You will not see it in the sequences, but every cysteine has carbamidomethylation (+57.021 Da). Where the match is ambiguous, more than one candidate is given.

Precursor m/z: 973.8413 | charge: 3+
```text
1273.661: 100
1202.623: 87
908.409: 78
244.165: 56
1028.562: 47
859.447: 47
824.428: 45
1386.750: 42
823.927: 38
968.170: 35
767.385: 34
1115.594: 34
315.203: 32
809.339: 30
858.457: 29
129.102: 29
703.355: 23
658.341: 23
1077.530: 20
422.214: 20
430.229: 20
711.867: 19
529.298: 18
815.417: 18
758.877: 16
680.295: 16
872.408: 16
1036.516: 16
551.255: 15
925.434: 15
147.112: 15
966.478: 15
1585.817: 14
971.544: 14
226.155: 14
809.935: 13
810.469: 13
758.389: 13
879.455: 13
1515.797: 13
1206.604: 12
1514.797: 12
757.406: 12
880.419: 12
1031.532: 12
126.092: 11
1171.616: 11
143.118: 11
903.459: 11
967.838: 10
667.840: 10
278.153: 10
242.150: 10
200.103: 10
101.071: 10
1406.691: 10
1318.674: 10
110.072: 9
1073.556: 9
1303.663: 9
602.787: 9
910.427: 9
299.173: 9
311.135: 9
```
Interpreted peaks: 147.112 (y1), 244.165 (y2), 315.203 (y3), 430.229 (y4), 529.298 (y5), 658.341 (y6), 757.406 (y7), 858.457 (y8), 971.544 (y9), 1028.562 (y10), 1115.594 (y11), 1202.623 (y12), 1273.661 (y13), 1386.750 (y14), 1514.797 (y15), 422.214 (b3), 551.255 (b4), 680.295 (b5), 809.339 (b6), 908.409 (b7), 1036.516 (b8), 1206.604 (b10), 667.840 (b11++), 703.355 (b12++), 767.385 (b13++), 823.927 (b14++), 859.447 (b15++), 1031.532 (b19++), 129.102 (y1-H2O), 226.155 (y2-H2O), 758.877 (b13-NH3++), 815.417 (b14-NH3++), 966.478 (b18-NH3++), 143.118 (a1), 880.419 (a7), 967.838 (prec-H2O+++), 968.170 (prec-NH3+++), 200.103 (int. QA), 242.150 (int. LQ), 299.173 (int. GLQ), 101.071 (imm Q), 110.072 (imm H), 824.428 (b14++ isotope), 1515.797 (y15 isotope)
Candidate sequences:
* (ac)-KNHEEEVKGLQAQIASSGLTVEVDAPK [99%]
Backbone bonds with an ion: 23 of 26
Protein: Keratin, type I cytoskeletal 18 (KRT18, P05783)
Order not fixed by the main ion series: K1-H3, G9-L10

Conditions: The material is from Homo sapiens. Digest: trypsin. For these spectra the fragmentation method was HCD.